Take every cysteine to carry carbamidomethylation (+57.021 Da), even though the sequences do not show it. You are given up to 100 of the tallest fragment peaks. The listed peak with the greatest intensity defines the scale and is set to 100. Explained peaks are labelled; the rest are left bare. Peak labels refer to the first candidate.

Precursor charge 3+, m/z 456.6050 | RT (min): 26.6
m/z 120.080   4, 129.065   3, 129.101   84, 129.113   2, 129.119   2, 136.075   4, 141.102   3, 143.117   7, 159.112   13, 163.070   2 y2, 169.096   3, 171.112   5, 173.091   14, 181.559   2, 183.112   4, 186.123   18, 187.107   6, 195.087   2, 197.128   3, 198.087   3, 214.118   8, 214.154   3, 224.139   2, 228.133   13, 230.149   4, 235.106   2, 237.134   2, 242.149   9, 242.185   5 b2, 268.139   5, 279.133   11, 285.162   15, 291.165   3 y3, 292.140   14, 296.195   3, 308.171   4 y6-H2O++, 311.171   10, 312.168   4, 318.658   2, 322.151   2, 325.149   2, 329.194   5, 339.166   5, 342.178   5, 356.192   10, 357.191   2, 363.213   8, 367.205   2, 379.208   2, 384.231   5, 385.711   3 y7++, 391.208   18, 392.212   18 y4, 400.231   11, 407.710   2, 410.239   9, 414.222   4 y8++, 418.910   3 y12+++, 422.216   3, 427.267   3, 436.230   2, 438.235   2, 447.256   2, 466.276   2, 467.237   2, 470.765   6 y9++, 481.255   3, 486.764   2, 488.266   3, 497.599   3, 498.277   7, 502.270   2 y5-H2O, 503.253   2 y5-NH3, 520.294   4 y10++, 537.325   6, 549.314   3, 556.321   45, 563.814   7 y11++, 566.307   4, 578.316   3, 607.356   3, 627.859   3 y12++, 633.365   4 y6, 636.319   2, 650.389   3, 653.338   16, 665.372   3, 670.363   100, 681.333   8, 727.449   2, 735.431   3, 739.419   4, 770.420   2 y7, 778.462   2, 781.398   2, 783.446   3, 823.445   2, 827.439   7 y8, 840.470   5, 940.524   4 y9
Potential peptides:
#1 IKSVIGHLQTKGS (90%)
Error: -0.1 ppm
Cleavages seen: 10 of 12
Protein match: Isocitrate dehydrogenase [NAD] subunit beta, mitochondrial (IDH3B, O43837)
Residues: 373-385
Order not fixed by the main ion series: L8-Q9, G12-S13

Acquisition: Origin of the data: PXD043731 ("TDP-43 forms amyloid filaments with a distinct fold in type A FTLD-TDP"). organism=Homo sapiens. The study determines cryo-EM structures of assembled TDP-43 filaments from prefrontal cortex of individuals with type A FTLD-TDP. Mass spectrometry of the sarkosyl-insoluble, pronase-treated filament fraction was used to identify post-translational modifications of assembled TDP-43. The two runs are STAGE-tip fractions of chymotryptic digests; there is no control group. Proteins were proteolysed with chymotrypsin. How were the spectra acquired? On Orbitrap Eclipse, using HCD.